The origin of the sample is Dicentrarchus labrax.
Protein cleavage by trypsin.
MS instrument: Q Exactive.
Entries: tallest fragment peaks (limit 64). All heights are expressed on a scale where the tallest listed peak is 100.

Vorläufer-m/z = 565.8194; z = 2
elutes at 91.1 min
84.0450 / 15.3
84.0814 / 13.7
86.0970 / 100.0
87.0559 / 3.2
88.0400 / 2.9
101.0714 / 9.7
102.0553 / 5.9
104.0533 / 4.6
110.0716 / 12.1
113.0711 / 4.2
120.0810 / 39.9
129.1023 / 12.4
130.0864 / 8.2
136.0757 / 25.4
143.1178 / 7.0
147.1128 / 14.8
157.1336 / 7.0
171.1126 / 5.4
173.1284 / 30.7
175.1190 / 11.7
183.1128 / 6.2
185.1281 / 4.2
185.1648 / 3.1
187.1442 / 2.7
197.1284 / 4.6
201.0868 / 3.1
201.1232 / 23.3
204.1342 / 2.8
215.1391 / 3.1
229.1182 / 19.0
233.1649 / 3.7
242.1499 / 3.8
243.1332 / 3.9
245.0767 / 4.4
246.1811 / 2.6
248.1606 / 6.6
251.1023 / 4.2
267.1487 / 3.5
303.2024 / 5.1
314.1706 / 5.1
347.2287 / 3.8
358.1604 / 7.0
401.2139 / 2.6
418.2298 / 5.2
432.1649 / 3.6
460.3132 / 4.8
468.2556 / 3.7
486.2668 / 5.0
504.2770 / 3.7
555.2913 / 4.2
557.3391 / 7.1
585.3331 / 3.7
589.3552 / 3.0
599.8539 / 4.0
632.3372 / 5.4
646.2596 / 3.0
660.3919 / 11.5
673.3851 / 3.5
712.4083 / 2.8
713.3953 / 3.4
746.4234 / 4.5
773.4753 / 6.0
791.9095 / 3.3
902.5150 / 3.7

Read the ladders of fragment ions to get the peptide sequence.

Given a precursor m/z of 565.8194 and a charge of 2+, the neutral mass equals 1129.624 Da.

We read the y series from the C-terminus, starting from water plus a proton (19.018):
y1 147.1128: +128.0950 = K
y2 248.1606: +101.0478 = T
y3 347.2287: +99.0681 = V
y4 460.3132: +113.0845 = L/I
y5 589.3552: +129.0420 = E
y6 660.3919: +71.0367 = A
y7 773.4753: +113.0834 = L/I
y8 902.5150: +129.0397 = E
Last y ion to MH+: 228.12 = possibly D + L/I, or E + V (order not shown)

b series from the N-terminal end, starting value H+ (1.007):
b2 229.1182: +228.1109 = possibly D + L/I, or E + V, or M + P (order not shown)
b3 358.1604: +129.0422 = E

The steps fix [228.1109 Da]ELAELVTK, where a mass stands for residues that they leave open. Any L could be I.

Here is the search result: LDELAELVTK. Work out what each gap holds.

Gap 228.1109 -> LD (228.111)
Peptide mass: 1129.623 Da (calculated).

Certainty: near certain, 99%
Annotated peaks:
m/z 86.0970: imm L/I
m/z 201.1232: a2
m/z 229.1182: b2
m/z 84.0450: imm E-H2O
m/z 147.1128: y1
m/z 84.0814: imm K-NH3
m/z 129.1023: y1-H2O
m/z 660.3919: y6
m/z 130.0864: y1-NH3
m/z 358.1604: b3
m/z 248.1606: y2
m/z 773.4753: y7
m/z 102.0553: imm E
m/z 314.1706: internal ELA
m/z 460.3132: y4
m/z 347.2287: y3
m/z 902.5150: y8
m/z 589.3552: y5
m/z 88.0400: imm D